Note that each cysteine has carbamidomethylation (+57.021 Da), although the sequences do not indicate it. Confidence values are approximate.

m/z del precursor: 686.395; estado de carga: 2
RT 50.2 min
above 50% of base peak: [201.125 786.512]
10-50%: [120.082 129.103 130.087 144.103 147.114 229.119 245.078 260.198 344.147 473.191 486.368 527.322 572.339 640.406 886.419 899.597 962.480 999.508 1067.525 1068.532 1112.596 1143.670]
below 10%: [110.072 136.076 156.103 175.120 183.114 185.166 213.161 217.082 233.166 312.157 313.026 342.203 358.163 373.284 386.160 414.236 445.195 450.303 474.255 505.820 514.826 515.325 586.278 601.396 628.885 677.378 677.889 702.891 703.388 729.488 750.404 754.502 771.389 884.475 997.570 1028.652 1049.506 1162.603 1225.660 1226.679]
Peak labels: y1 +K = 147.114, y2 +L = 260.198, y3 +L = 373.284, y4 +L = 486.368, y5 +D = 601.396, y6 +K = 729.488, y7 +G = 786.512, y8 +L = 899.597, y8++ = 450.303, y9 +E = 1028.652, y9++ = 514.826, y10 +D = 1143.670, y10++ = 572.339, y11++ +I = 628.885, b2 +DI = 229.119, b3 +D = 344.147, b4 +E = 473.191, b5 +L = 586.278, b7 +GK = 771.389, b8 +D = 886.419, b9 +L = 999.508, b10 +L = 1112.596, b11 +L = 1225.660, y1-H2O = 129.103, y1-NH3 = 130.087, y9-H2O++ = 505.820, a2 = 201.125, a4 = 445.195, parent-NH3++ = 677.889, int DE-CO = 217.082, int DE = 245.078, int DLL = 342.203, int IDE = 358.163, int LGKD = 414.236, y9++ iso1 = 515.325
Top candidate: DIDELGKDLLLK (99%)
Chemical formula: C61H106N14O21
Theoretical neutral mass: 1370.7657 Da
Intensity explained: 73%
Backbone bonds with an ion: 11 of 11
Measured neutral mass: 1370.775 Da
Residues whose order the peaks leave open: none

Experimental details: Material from Homo sapiens was analysed. The fragmentation method was HCD.